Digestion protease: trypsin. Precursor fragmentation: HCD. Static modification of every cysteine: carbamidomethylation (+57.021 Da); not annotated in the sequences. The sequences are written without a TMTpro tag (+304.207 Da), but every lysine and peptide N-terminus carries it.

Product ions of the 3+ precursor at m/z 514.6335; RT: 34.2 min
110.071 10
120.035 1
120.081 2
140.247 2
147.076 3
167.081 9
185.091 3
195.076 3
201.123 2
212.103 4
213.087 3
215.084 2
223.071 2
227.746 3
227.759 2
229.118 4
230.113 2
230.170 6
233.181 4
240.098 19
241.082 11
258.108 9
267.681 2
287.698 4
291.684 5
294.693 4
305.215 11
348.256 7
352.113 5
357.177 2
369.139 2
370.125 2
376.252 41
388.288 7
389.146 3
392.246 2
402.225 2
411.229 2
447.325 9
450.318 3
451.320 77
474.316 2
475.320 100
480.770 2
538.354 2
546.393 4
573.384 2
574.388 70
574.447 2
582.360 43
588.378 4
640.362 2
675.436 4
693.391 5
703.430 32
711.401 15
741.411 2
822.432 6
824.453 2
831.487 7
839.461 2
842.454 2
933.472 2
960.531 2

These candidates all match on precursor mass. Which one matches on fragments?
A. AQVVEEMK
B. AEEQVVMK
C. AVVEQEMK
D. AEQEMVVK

(C)
Matched fragment ions of the b and y series: 7 for A, 5 for B, 11 for C and 2 for D.

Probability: 0.99
Peaks accounted for:
475.32	b2
451.32	y1
574.39	b3
582.36	y2
376.25	b1
703.43	b4
240.10	internal EQ-H2O
711.40	y3
305.22	whole tag
447.33	a2
258.11	internal EQ
831.49	b5
348.26	a1
822.43	y4-NH3
291.68	y2²⁺
693.39	y3-H2O
546.39	a3
675.44	a4
229.12	internal VE
389.15	internal QEM
201.12	internal VE-CO
411.23	y4-H2O²⁺
230.11	internal EQ-CO
839.46	y4
960.53	b6
357.18	internal VEQ